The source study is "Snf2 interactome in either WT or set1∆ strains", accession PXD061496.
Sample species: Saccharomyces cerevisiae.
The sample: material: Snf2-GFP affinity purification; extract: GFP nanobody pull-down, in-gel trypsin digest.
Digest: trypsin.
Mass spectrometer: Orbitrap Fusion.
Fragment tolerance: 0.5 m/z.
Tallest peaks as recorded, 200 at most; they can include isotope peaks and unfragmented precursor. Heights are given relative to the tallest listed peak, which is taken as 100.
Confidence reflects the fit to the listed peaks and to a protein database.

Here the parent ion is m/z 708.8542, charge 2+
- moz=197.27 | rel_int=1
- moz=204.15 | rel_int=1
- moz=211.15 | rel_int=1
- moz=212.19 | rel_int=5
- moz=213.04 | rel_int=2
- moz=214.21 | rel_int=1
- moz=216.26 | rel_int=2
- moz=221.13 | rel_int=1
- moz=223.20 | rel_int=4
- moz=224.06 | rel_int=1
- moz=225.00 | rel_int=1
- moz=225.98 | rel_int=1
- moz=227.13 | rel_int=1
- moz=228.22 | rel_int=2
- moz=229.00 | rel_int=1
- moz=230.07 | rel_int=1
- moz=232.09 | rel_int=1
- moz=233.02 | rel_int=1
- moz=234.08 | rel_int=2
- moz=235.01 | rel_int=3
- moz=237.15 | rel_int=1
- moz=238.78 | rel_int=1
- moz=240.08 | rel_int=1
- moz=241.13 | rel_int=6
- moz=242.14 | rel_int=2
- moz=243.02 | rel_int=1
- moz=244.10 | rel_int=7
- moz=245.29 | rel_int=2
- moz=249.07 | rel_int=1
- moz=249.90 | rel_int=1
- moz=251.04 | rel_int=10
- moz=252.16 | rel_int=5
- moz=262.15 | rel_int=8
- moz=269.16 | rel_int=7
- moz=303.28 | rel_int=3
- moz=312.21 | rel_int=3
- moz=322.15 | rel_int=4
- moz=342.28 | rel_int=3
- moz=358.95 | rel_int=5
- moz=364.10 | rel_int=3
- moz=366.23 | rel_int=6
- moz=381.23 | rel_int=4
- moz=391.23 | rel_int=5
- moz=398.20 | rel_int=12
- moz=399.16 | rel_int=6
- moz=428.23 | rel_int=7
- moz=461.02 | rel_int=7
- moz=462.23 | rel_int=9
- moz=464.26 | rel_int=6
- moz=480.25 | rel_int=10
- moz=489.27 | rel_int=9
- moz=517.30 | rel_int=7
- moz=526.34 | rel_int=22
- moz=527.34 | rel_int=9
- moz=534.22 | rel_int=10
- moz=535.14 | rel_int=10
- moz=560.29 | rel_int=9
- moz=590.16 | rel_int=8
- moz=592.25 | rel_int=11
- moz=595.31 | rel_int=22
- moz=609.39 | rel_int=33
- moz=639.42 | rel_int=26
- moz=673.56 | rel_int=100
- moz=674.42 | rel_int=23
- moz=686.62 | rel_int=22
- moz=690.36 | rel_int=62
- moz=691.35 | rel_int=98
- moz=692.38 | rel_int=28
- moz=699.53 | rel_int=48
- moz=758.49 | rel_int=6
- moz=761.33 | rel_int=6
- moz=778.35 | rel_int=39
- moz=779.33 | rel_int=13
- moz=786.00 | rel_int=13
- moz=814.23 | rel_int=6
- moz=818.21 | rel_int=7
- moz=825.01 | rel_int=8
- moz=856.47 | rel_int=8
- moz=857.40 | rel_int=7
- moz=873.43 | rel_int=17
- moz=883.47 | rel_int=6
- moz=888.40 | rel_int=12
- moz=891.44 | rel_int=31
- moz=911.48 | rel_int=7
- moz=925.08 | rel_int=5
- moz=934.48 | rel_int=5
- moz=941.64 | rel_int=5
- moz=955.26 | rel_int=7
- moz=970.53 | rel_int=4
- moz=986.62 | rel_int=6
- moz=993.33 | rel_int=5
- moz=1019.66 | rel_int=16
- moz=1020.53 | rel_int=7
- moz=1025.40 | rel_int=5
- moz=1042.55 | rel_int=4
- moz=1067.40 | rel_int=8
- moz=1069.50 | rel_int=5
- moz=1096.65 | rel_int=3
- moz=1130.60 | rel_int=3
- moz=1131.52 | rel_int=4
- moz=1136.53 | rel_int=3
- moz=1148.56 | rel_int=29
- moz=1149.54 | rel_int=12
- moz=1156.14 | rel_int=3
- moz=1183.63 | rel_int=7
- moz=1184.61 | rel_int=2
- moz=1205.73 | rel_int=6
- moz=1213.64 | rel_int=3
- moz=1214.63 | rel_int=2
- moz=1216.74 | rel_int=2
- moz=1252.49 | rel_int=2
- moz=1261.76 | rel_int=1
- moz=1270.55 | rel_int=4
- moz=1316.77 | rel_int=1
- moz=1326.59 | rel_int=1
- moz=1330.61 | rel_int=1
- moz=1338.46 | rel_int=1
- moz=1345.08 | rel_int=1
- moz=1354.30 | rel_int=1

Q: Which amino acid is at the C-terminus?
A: K (lysine).

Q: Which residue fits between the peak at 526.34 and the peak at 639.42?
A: Spacing 113.08 -> leucine or isoleucine (L/I), residue mass 113.08.

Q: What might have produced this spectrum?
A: [+42.0106]-ILEQIDENWSK (high)

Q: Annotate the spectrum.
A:
ion	m/z
prec-18(2+)	699.53
y6	778.35
y7	891.44
y9	1148.56
b5	639.42
b4	526.34
y7-18	873.43
y8	1019.66
y6 iso1	779.33
b3	398.20
y9 iso1	1149.54
y4	534.22
b4 iso1	527.34
y4-17	517.30
y8 iso1	1020.53
b9	1183.63
b2	269.16
a2	241.13
y6-17	761.33
b7	883.47
y9-17	1131.52
b10	1270.55
y9-18	1130.60
b9 iso1	1184.61

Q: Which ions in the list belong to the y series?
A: y4, y6, y7, y8 and y9.

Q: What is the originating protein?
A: SWI/SNF complex subunit SWI3 (SWI3, P32591), residues 519 to 529.

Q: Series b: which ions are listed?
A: b2, b3, b4, b5, b7, b9 and b10.

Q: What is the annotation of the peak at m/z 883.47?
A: The signal at m/z 883.47 is annotated b7: the first 7 residues (ILEQIDE), charge 1+.